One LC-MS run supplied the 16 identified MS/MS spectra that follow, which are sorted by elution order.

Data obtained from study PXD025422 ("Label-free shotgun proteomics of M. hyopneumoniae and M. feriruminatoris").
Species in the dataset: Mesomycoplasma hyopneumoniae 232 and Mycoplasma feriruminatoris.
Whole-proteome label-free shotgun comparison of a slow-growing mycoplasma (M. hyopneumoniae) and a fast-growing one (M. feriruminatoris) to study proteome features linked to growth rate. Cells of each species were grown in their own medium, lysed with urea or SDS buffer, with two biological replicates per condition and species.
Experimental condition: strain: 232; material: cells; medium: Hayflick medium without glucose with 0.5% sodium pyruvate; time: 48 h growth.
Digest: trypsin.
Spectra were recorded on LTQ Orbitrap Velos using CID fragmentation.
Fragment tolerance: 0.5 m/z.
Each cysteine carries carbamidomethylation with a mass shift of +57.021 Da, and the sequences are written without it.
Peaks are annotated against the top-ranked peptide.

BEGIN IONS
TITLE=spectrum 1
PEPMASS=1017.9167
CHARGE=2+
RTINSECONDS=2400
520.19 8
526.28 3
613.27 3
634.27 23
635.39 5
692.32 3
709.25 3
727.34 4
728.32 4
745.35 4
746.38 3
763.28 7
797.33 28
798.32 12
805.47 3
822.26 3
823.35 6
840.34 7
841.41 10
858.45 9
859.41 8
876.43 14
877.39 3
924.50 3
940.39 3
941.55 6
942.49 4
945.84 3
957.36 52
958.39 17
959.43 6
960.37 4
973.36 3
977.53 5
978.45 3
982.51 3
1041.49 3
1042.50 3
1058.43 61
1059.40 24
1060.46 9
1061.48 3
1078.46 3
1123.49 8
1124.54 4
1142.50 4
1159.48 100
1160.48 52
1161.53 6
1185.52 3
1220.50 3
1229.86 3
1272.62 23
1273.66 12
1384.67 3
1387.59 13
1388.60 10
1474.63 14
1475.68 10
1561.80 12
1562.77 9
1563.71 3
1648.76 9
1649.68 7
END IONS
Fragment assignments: y4 520.19 | y5 +N 634.27 | y6 +Y 797.33 | y7 +C 957.36 | y8 +T 1058.43 | y9 +T 1159.48 | y10 +I 1272.62 | y11 +D 1387.59 | y12 +S 1474.63 | y13 +S 1561.80 | y14 +S 1648.76 | b9 763.28 | b10 +I 876.43 | b11 +T 977.53 | b12 +T 1078.46 | y7-NH3 940.39 | y8-NH3 1041.49 | y9-NH3 1142.50 | b9-H2O 745.35 | b10-H2O 858.45 | b13-H2O 1220.50 | b14-NH3 1384.67 | y5 M+1 635.39 | y6 M+1 798.32 | b10 M+1 877.39 | y7 M+1 958.39 | b11 M+1 978.45 | y8 M+1 1059.40 | y9 M+1 1160.48 | y10 M+1 1273.66 | y11 M+1 1388.60 | y12 M+1 1475.68 | y13 M+1 1562.77 | y14 M+1 1649.68
Proposed peptide: GSGANSSSDITTCYNCQGR (99%)
Formula: C77H123N27O34S2; Theoretical neutral mass: 2033.8167 Da; Bond coverage: 11 of 18; Protein match: Chaperone protein DnaJ (dnaJ, Q601X8); Taxon: Mesomycoplasma hyopneumoniae

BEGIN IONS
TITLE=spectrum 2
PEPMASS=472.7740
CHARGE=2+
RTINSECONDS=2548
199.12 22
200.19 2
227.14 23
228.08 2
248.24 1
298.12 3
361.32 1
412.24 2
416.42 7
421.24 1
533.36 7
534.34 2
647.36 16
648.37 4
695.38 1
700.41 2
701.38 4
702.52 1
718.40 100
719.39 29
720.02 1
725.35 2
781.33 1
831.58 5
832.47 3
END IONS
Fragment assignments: y3 +LTK 361.32 | y5 +GD 533.36 | y6 +N 647.36 | y7 +A 718.40 | y8 +L 831.58 | y8^2 416.42 | b2 +LL 227.14 | b3 +A 298.12 | b4 +N 412.24 | y7-H2O 700.41 | y7-NH3 701.38 | a2 199.12 | y5 M+1 534.34 | y6 M+1 648.37 | y7-NH3 M+1 702.52 | y7 M+1 719.39 | y8 M+1 832.47
Proposed peptide: LLANGDLTK (99%)
Formula: C41H73N11O14; Theoretical neutral mass: 943.5338 Da; Bond coverage: 5 of 8; Protein match: Large ribosomal subunit protein uL15 (rplO, Q601J6); Taxon: Mesomycoplasma hyopneumoniae

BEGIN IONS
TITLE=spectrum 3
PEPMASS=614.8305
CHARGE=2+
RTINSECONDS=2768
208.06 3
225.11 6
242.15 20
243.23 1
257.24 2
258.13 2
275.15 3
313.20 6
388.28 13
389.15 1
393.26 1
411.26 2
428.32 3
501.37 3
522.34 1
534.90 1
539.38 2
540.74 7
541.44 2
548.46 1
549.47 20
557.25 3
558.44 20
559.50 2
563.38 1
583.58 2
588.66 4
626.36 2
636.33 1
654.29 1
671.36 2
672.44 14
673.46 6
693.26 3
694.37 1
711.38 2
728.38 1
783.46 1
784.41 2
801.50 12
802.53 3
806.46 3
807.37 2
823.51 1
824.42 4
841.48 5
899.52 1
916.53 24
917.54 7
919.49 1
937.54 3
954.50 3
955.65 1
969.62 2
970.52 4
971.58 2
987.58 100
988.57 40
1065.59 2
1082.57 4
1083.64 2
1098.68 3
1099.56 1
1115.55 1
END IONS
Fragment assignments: y2 +QK 275.15 | y3 +L 388.28 | y4 +I 501.37 | y5 +G 558.44 | y6 +N 672.44 | y7 +E 801.50 | y8 +D 916.53 | y9 +A 987.58 | b2 +LQ 242.15 | b3 +A 313.20 | b4 +D 428.32 | b5 +E 557.25 | b6 +N 671.36 | b7 +G 728.38 | b8 +I 841.48 | b9 +L 954.50 | b10 +Q 1082.57 | y2-NH3 258.13 | y9-NH3 970.52 | y10-H2O^2 549.47 | b2-NH3 225.11 | b7-NH3 711.38 | b8-NH3 824.42 | b9-NH3 937.54 | y3 M+1 389.15 | y5 M+1 559.50 | y6 M+1 673.46 | y7 M+1 802.53 | y8 M+1 917.54 | b9 M+1 955.65 | y9-NH3 M+1 971.58 | y9 M+1 988.57 | b10 M+1 1083.64
Proposed peptide: LQADENGILQK (99%)
Formula: C52H89N15O19; Theoretical neutral mass: 1227.6459 Da; Bond coverage: 9 of 10; Protein match: D-ribose-binding protein mutant (mhp145, Q601Q6); Taxon: Mesomycoplasma hyopneumoniae

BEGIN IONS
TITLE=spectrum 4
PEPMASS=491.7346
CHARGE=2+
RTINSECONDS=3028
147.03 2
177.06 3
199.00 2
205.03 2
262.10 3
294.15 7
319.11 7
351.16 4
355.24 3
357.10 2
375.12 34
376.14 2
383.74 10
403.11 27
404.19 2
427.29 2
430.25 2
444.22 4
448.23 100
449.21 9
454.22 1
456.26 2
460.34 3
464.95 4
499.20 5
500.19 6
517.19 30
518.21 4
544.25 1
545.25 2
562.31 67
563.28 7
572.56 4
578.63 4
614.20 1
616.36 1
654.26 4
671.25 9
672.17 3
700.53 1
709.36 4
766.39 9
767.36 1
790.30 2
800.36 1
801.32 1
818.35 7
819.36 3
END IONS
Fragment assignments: y2 +FK 294.15 | y3 +G 351.16 | y4 +P 448.23 | y5 +N 562.31 | y6 +F 709.36 | y6^2 355.24 | y7 +G 766.39 | y7^2 383.74 | y8^2 +S 427.29 | y4-H2O 430.25 | y5-NH3 545.25 | b4-H2O 403.11 | b5-H2O 517.19 | b6-H2O 614.20 | b7-H2O 671.25 | b8-H2O 818.35 | b4-H2O M+1 404.19 | y4 M+1 449.21 | y5 M+1 563.28 | y7 M+1 767.36
Proposed peptide: ESGFNPGFK (99%)
Formula: C45H63N11O14; Theoretical neutral mass: 981.4556 Da; Bond coverage: 7 of 8; Protein match: Enolase (eno, Q601S2); Taxon: Mesomycoplasma hyopneumoniae

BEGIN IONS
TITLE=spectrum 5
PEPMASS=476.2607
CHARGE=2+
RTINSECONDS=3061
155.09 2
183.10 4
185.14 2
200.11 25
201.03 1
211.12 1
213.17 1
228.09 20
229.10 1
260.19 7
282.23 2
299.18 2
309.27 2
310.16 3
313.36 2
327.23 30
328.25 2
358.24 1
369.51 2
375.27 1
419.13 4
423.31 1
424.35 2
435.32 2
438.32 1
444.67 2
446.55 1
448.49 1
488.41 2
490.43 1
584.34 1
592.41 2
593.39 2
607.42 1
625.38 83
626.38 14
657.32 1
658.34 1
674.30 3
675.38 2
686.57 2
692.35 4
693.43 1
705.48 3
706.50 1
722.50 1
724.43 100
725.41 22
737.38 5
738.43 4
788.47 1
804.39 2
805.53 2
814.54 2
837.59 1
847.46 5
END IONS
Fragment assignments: y2 +IK 260.19 | y5 +YSD 625.38 | y6 +V 724.43 | b2 +NL 228.09 | b3 +V 327.23 | b6 +YSD 692.35 | b7 +I 805.53 | b3-H2O 309.27 | b3-NH3 310.16 | b6-H2O 674.30 | a2 200.11 | y5 M+1 626.38 | b6 M+1 693.43 | y6 M+1 725.41
Proposed peptide: NLVYSDIK (99%)
Formula: C43H70N10O14; Theoretical neutral mass: 950.5073 Da; Bond coverage: 4 of 7; Protein match: DUF1410 domain-containing protein (mhp447, Q600K8); Taxon: Mesomycoplasma hyopneumoniae

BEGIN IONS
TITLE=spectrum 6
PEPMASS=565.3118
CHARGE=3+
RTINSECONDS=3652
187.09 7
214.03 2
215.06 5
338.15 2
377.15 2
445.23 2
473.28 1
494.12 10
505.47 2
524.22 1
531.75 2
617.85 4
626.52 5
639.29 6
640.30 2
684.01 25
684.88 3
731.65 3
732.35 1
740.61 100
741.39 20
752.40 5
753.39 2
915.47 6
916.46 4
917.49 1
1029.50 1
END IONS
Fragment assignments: y12^2 626.52 | y13^2 +D 684.01 | y14^2 +L 740.61 | y14^3 494.12 | y15^3 +L 531.75 | b2 +TL 215.06 | a2 187.09
Proposed peptide: TLLDQNGGGHIQIISK (90%)
Formula: C73H124N22O24; Theoretical neutral mass: 1692.9159 Da; Bond coverage: 4 of 15; Protein match: Pyruvate kinase (pyk, Q601E7); Taxon: Mesomycoplasma hyopneumoniae

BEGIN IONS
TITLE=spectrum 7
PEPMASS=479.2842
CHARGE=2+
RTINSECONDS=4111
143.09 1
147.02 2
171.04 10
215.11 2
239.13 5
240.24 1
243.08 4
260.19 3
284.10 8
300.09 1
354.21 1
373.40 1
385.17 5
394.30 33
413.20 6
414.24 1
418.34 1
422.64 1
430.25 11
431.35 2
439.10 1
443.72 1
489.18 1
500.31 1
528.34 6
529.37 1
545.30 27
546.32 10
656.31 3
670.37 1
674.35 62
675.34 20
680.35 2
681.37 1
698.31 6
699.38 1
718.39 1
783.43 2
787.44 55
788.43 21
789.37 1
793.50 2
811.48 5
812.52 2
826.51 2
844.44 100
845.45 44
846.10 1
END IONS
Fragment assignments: y1 +K 147.02 | y2 +I 260.19 | y4 +GL 430.25 | y5 +D 545.30 | y6 +E 674.35 | y7 +L 787.44 | y7^2 394.30 | y8 +G 844.44 | b2 +IG 171.04 | b3 +L 284.10 | b7 698.31 | b8 +I 811.48 | y2-NH3 243.08 | y6-H2O 656.31 | y8-H2O 826.51 | b7-H2O 680.35 | b8-H2O 793.50 | y4 M+1 431.35 | y5 M+1 546.32 | y6 M+1 675.34 | b7-H2O M+1 681.37 | b7 M+1 699.38 | y7 M+1 788.43 | b8 M+1 812.52 | y8 M+1 845.45
Proposed peptide: IGLEDGLIK (99%)
Formula: C43H76N10O14; Theoretical neutral mass: 956.5542 Da; Bond coverage: 7 of 8; Protein match: Acetate kinase (ackA, Q600F0); Taxon: Mesomycoplasma hyopneumoniae

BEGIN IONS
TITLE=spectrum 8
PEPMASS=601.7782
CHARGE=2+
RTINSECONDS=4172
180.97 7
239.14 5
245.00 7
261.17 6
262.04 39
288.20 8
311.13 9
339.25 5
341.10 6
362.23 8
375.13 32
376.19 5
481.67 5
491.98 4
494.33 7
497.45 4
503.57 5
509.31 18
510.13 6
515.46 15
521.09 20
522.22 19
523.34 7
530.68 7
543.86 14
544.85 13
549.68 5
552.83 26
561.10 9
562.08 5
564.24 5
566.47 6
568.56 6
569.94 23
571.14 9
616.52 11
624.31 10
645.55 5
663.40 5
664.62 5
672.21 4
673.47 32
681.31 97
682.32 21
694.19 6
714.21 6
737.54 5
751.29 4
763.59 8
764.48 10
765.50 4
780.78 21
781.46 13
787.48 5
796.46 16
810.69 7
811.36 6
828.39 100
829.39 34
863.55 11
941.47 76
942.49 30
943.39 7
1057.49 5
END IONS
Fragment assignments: y2 +NK 261.17 | y3 +T 362.23 | y4 +F 509.31 | y5 +D 624.31 | y6 +G 681.31 | y7 +F 828.39 | y8 +L 941.47 | b2 +NM[Oxidation] 262.04 | b3 +L 375.13 | b4 +F 522.22 | b6 +GD 694.19 | y6-H2O 663.40 | y7-NH3 811.36 | b2-NH3 245.00 | a4 494.33 | b3 M+1 376.19 | y4 M+1 510.13 | b4 M+1 523.34 | y6 M+1 682.32 | y7 M+1 829.39
Proposed peptide: NM[Oxidation]LFGDFTNK (99%)
Formula: C53H79N13O17S; Theoretical neutral mass: 1201.5438 Da; Bond coverage: 7 of 9; Protein match: DUF1410 domain-containing protein (mhp446, Q600K9); Taxon: Mesomycoplasma hyopneumoniae

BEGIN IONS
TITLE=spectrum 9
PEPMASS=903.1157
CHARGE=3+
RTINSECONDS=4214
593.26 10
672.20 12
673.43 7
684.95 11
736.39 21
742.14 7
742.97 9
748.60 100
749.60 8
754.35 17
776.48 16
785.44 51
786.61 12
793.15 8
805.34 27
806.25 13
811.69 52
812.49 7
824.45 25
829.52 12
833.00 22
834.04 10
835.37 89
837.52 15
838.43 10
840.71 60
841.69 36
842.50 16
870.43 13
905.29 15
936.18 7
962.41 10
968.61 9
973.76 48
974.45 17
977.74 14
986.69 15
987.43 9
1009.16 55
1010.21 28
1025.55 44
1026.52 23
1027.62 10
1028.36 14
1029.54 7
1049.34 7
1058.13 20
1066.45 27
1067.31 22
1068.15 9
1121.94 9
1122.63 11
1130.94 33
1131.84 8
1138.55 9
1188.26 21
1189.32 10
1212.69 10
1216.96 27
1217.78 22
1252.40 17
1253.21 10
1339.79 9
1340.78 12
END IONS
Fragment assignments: y6 672.20 | y7 +L 785.44 | y12 1339.79 | y13^2 +R 748.60 | y15^2 +AI 840.71 | y16^2 +E 905.29 | y17^2 +H 973.76 | y18^2 +A 1009.16 | y19^2 +D 1066.45 | y20^2 +Q 1130.94 | y20^3 754.35 | y21^2 +D 1188.26 | y22^2 +G 1216.96 | y22^3 811.69 | y23^2 +A 1252.40 | y23^3 835.37 | b10 1028.36 | b12 +AI 1212.69 | b13^2 +R 684.95 | y7 M+1 786.61 | b10 M+1 1029.54
Proposed peptide: GFAGDQDAHEAIRPTNLELSPELAR (99%)
Formula: C116H183N35O40; Theoretical neutral mass: 2706.3362 Da; Bond coverage: 13 of 24; Protein match: DNA topoisomerase 1 (topA, Q601V4); Taxon: Mesomycoplasma hyopneumoniae

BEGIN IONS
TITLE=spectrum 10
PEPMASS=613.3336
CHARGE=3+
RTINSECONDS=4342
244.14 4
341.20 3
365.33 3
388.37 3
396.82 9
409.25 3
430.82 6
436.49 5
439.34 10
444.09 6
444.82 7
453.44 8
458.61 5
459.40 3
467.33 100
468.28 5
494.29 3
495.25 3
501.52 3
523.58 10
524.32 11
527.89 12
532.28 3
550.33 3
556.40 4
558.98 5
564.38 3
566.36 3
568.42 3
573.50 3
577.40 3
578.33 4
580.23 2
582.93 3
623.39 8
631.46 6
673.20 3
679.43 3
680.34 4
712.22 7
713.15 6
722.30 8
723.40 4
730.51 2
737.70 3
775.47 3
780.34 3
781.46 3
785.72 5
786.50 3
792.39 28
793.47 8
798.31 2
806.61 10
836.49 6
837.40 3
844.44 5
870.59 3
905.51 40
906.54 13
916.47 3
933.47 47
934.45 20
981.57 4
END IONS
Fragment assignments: y3 +FAK 365.33 | y4 +E 494.29 | y5 +E 623.39 | y6 +V 722.30 | y7 +N 836.49 | y8 +P 933.47 | y8^2 467.33 | y9^2 +L 523.58 | y11^2 +SQ 631.46 | y14^2 +VHN 806.61 | b5 577.40 | b7 +SQ 792.39 | b7^2 396.82 | b8 +L 905.51 | b8^2 453.44 | y6 M+1 723.40 | b7 M+1 793.47 | y7 M+1 837.40 | b8 M+1 906.54 | y8 M+1 934.45
Proposed peptide: LLVHNSQLPNVEEFAK (99%)
Formula: C83H132N22O25; Theoretical neutral mass: 1836.9734 Da; Bond coverage: 9 of 15; Protein match: Uncharacterized protein (mhp385, Q600R9); Taxon: Mesomycoplasma hyopneumoniae

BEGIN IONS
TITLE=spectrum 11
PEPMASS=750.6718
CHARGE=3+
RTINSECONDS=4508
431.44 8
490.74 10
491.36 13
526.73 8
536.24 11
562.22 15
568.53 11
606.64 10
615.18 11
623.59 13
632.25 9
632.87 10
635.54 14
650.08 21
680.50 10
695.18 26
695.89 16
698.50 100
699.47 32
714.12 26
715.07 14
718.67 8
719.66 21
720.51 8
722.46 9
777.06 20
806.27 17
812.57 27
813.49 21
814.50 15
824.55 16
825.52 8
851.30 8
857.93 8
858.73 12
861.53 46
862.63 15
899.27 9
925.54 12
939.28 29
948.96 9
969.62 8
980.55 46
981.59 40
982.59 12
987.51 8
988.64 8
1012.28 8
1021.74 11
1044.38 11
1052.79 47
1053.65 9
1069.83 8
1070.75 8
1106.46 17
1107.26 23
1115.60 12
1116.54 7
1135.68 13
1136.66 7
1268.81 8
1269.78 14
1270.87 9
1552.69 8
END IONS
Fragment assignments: y6 698.50 | y7 +Y 861.53 | y7^2 431.44 | y8 +C 1021.74 | y9 +N 1135.68 | y9^2 568.53 | y10^2 +Q 632.25 | y11^2 +Y 714.12 | y15^2 857.93 | b4 536.24 | b8 824.55 | b9 +Y 987.51 | b10 +Q 1115.60 | b11^2 +N 615.18 | b12^2 +C 695.18 | b13 +Y 1552.69 | b16^2 +PNL 939.28 | b18^2 +NI 1052.79 | y6-H2O or b6 680.50 | b13^2 or y13-H2O^2 777.06 | y6 M+1 699.47 | y7 M+1 862.63 | b10 M+1 1116.54 | y9 M+1 1136.66
Proposed peptide: ICDFSGGSYQNCYPNLNIK (99%)
Formula: C97H144N26O32S2; Theoretical neutral mass: 2248.9881 Da; Bond coverage: 9 of 18; Protein match: Alkaline amylopullulanas (mhp605, Q5ZZV2); Taxon: Mesomycoplasma hyopneumoniae

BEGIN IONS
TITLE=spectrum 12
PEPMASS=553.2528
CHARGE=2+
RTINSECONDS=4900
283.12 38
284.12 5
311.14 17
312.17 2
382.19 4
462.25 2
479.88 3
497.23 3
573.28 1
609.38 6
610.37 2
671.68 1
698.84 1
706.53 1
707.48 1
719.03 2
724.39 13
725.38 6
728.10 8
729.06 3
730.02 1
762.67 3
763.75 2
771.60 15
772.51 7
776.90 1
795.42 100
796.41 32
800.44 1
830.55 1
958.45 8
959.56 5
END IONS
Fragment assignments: y3 +WEK 462.25 | y4 +F 609.38 | y5 +D 724.39 | y6 +A 795.42 | y7 +Y 958.45 | y7^2 479.88 | b2 +FY 311.14 | b3 +A 382.19 | b4 +D 497.23 | a2 283.12 | y4 M+1 610.37 | y5 M+1 725.38 | y6 M+1 796.41
Proposed peptide: FYADFWEK (99%)
Formula: C56H68N10O14; Theoretical neutral mass: 1104.4916 Da; Bond coverage: 5 of 7; Protein match: Isoleucine--tRNA ligase (ileS, Q602B7); Taxon: Mesomycoplasma hyopneumoniae

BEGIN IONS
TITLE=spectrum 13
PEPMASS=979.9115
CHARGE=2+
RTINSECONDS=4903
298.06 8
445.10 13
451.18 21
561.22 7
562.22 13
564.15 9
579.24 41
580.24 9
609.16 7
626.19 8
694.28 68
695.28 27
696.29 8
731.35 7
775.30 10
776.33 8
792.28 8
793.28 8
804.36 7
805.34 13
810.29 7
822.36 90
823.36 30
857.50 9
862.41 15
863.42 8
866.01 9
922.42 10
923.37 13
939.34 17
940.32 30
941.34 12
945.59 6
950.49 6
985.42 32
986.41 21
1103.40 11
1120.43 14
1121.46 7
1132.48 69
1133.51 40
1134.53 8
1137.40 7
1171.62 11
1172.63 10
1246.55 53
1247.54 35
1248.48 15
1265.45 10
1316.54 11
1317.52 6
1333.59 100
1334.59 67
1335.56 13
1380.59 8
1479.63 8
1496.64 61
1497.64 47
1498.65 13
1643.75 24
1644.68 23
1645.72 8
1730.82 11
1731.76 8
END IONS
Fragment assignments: y3 +FER 451.18 | y4 +Q 579.24 | y5 +D 694.28 | y6 +Q 822.36 | y7 +Y 985.42 | y8 +F 1132.48 | y9 +N 1246.55 | y10 +S 1333.59 | y11 +Y 1496.64 | y12 +F 1643.75 | y13 +S 1730.82 | y13^2 866.01 | y14^2 +N 923.37 | b5 626.19 | b9 1137.40 | b10 +Q 1265.45 | b11 +D 1380.59 | y4-H2O 561.22 | y4-NH3 562.22 | y6-H2O 804.36 | y6-NH3 805.34 | y10-NH3 1316.54 | y11-NH3 1479.63 | b3-H2O 298.06 | b4-H2O 445.10 | b5-NH3 609.16 | b7-NH3 810.29 | b9-NH3 1120.43 | y4 M+1 580.24 | y6 M+1 823.36 | y7 M+1 986.41 | b9-NH3 M+1 1121.46 | y8 M+1 1133.51 | y9 M+1 1247.54 | y10-NH3 M+1 1317.52 | y10 M+1 1334.59 | y11 M+1 1497.64 | y12 M+1 1644.68 | y13 M+1 1731.76
Proposed peptide: NNSFYSNFYQDQFER (90%)
Formula: C88H115N23O29; Theoretical neutral mass: 1957.8231 Da; Bond coverage: 12 of 14; Protein match: ATPase dynein-related AAA domain-containing protein (mhp696, Q5ZZL2); Taxon: Mesomycoplasma hyopneumoniae

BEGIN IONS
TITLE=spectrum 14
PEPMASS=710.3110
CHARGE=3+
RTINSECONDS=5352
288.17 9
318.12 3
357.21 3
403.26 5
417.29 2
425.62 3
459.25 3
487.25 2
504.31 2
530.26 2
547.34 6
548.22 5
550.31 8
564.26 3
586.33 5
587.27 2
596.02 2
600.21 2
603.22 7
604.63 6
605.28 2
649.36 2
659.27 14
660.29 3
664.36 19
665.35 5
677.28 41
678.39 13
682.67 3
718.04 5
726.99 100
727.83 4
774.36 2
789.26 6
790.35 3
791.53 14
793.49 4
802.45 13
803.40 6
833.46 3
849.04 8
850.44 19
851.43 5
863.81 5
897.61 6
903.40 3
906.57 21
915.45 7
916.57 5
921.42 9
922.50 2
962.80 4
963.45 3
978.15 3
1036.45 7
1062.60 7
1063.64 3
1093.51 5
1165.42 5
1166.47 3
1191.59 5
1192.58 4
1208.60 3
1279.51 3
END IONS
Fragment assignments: y2 +LR 288.17 | y3 +D 403.26 | y4 +F 550.31 | y5 +N 664.36 | y6 +E 793.49 | y7 +G 850.44 | y11 1208.60 | y13^2 +PF 726.99 | y14^2 +E 791.53 | y15^2 +D 849.04 | y16^2 +D 906.57 | b3 +GFI 318.12 | b6 +DDE 677.28 | b7 +P 774.36 | b8 +F 921.42 | b12 1279.51 | b16^2 863.81 | b5-H2O 530.26 | b6-H2O 659.27 | b8-H2O 903.40 | b6-H2O M+1 660.29 | y5 M+1 665.35 | y7 M+1 851.43 | b8 M+1 922.50
Proposed peptide: GFIDDEPFDGGEGENFDLR (99%)
Formula: C93H129N23O35; Theoretical neutral mass: 2127.9021 Da; Bond coverage: 12 of 18; Protein match: Trigger factor (tig, Q601G9); Taxon: Mesomycoplasma hyopneumoniae

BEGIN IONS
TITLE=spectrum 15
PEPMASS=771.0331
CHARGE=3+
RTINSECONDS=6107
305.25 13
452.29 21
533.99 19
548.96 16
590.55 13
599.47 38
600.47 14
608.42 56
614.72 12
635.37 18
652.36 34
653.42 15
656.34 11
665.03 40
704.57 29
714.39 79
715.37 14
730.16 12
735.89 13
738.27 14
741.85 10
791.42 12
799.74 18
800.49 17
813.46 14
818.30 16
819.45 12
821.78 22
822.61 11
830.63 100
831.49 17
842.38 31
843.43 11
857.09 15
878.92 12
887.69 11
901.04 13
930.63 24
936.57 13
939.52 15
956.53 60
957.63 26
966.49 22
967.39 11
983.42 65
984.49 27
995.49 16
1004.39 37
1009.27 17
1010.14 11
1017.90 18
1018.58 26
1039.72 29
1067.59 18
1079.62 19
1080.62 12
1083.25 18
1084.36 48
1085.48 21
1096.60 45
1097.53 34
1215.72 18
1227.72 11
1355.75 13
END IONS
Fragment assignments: y3 +ASK 305.25 | y4 +F 452.29 | y5 +F 599.47 | y6 +D 714.39 | y7 +Q 842.38 | y8 +N 956.53 | y10 +MQ 1215.72 | y10^2 608.42 | y11^2 +L 665.03 | y12^2 +F 738.27 | y14^2 +PS 830.63 | y15^2 +N 887.69 | y17^2 +FN 1017.90 | b5 652.36 | b8 +PSF 983.42 | b9 +L 1096.60 | b9^2 548.96 | b10 +M 1227.72 | b11 +Q 1355.75 | b13^2 +NQ 799.74 | b14^2 +D 857.09 | b15^2 +F 930.63 | b16^2 +F 1004.39 | b17^2 +A 1039.72 | b18^2 +S 1083.25 | b5-NH3 635.37 | b8-NH3 966.49 | y5 M+1 600.47 | b5 M+1 653.42 | y6 M+1 715.37 | y7 M+1 843.43 | y8 M+1 957.63 | b8-NH3 M+1 967.39 | b8 M+1 984.49 | b9 M+1 1097.53
Proposed peptide: IYFNNPSFLMQNQDFFASK (99%)
Formula: C108H151N25O30S; Theoretical neutral mass: 2310.0779 Da; Bond coverage: 15 of 18; Protein match: Endo-1,4-beta-glucanase (celM, Q601F0); Taxon: Mesomycoplasma hyopneumoniae

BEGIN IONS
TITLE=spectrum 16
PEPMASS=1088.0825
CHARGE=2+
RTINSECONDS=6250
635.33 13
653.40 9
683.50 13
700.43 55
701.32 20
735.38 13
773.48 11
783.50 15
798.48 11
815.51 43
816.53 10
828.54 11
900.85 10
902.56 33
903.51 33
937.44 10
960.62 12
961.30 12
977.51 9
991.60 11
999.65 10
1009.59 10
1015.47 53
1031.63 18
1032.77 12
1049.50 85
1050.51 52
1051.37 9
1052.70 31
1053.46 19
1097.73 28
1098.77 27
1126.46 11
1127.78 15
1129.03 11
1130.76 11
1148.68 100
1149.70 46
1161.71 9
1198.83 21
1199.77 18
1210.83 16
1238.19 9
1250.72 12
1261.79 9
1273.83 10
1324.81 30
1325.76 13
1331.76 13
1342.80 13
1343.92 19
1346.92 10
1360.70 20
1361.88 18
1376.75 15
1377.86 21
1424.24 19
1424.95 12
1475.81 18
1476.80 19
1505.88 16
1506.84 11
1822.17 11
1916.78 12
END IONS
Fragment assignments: y6 700.43 | y7 +D 815.51 | y8 +S 902.56 | y9 +F 1049.50 | y10 +V 1148.68 | y11 +I 1261.79 | y12 +D 1376.75 | y13 +E 1505.88 | b12 1273.83 | b13 +S 1360.70 | b14 +D 1475.81 | y6-NH3 683.50 | y7-NH3 798.48 | b10-H2O 1009.59 | b13-H2O 1342.80 | a10 999.65 | y19^2 or y9-H2O 1031.63 | y6 M+1 701.32 | y7 M+1 816.53 | y9 M+1 1050.51 | y10 M+1 1149.70 | b13 M+1 1361.88 | b14 M+1 1476.80 | y13 M+1 1506.84
Proposed peptide: IIGATTLEDIVFSDPNTQIK (90%)
Formula: C97H159N23O33; Theoretical neutral mass: 2174.1471 Da; Bond coverage: 8 of 19; Protein match: Magnesium transporter MgtE (mgtE, Q600H0); Taxon: Mesomycoplasma hyopneumoniae